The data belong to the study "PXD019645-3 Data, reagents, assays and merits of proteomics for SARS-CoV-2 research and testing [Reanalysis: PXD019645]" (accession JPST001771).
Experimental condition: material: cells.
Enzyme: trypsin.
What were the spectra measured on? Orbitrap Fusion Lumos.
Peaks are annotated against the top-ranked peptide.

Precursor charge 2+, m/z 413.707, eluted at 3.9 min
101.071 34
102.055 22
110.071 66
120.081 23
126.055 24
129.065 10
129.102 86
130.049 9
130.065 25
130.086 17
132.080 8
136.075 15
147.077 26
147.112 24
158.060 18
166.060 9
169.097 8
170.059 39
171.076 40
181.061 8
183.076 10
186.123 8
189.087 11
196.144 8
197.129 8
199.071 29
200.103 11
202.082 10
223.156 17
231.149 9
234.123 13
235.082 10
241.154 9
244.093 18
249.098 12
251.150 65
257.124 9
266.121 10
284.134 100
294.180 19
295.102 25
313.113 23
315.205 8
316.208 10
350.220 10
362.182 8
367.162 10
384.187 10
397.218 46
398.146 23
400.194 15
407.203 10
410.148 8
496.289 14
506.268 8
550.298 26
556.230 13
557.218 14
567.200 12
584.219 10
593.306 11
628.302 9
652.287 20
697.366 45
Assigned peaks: [(147.077, "y1"), (284.134, "y2"), (397.218, "y3"), (496.289, "y4"), (697.366, "y6"), (129.065, "y1-H2O"), (130.049, "y1-NH3"), (593.306, "y5-NH3"), (199.071, "b2-H2O"), (313.113, "b3-H2O"), (102.055, "a1"), (189.087, "a2"), (350.220, "VLH internal"), (101.071, "immonium Q"), (110.071, "immonium H")]
Plausible peptides:
  ESNVLHQ (prob. 98%)
Chemical formula: C34H55N11O13; Calculated mass: 825.3981 Da; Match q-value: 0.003; Stretches of unproven order: S2-N3